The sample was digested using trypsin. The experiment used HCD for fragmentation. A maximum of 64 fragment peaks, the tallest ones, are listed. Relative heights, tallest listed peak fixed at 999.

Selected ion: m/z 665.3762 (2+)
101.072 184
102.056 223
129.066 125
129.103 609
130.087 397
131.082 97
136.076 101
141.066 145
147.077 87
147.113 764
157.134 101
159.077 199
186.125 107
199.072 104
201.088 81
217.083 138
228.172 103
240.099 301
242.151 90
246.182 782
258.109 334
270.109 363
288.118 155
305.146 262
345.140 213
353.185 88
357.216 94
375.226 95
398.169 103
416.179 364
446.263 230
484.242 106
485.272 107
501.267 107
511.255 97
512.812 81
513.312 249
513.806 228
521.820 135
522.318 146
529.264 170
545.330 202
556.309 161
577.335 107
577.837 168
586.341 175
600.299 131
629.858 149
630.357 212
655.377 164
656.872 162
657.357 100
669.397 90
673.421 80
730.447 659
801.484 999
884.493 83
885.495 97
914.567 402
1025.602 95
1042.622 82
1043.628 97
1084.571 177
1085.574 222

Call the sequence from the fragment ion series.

The precursor m/z of 665.3762 at charge 2+ translates to a neutral mass of 1328.738 Da.

Here is the y series, read from the C-terminus and starting from water plus a proton (19.018):
y1 147.113: +128.095 = K
y2 246.182: +99.069 = V
y3 375.226: +129.044 = E
y4 446.263: +71.037 = A
y5 545.330: +99.067 = V
y6 673.421: +128.091 = K
y7 730.447: +57.026 = G
y8 801.484: +71.037 = A
y9 914.567: +113.083 = L/I
y10 1042.622: +128.055 = Q
Last y ion to whole peptide (MH+): 287.12 = possibly M + R, or T + W (order not shown)

b series, read from the N-terminus, starting from a proton (1.007):
b2 159.077: +158.070 = possibly A + S, or G + T (order not shown)
b3 288.118: +129.041 = E
b4 416.179: +128.061 = Q
b5 529.264: +113.085 = L/I
b6 600.299: +71.035 = A
b ion 884.493: +284.194 = possibly K + R (order not shown)
b ion 1084.571: +200.078 = possibly A + E (order not shown)
(MH+ - H2O) less the final b ion: 227.16 = possibly K + V (order not shown)

That gives [158.070 Da]EQLAGKVAEVK; these steps do not settle the rest. L = Leu or Ile.

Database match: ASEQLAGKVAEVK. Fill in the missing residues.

158.070 Da is AS, whose residues add up to 158.069.
Peptide mass: 1328.730 Da (calculated).

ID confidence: 99%
Ions assigned:
ion	m/z
imm. Q	101.072
imm. E	102.056
internal AG	129.066
y1-18	129.103
y1-17	130.087
a2	131.082
b2-18	141.066
y1	147.113
b2	159.077
internal GK	186.125
internal SE-18	199.072
internal AE	201.088
internal SE	217.083
y2-18	228.172
internal EQ-18	240.099
internal QL	242.151
y2	246.182
internal EQ	258.109
b3-18	270.109
b3	288.118
internal SEQ	345.140
y3-18	357.216
y3	375.226
b4-18	398.169
b4	416.179
y4	446.263
a5	501.267
b5-18	511.255
y10-18^2	512.812
y10-17^2	513.312
y10^2	521.820
y10^2 isotope	522.318
b5	529.264
y5	545.330
y11-18^2	577.335
y11^2	586.341
b6	600.299
y12^2	629.858
y12^2 isotope	630.357
y6	673.421
y7	730.447
y8	801.484
b9	884.493
y9	914.567
y10-17	1025.602
y10	1042.622
y10 isotope	1043.628
b11	1084.571
b11 isotope	1085.574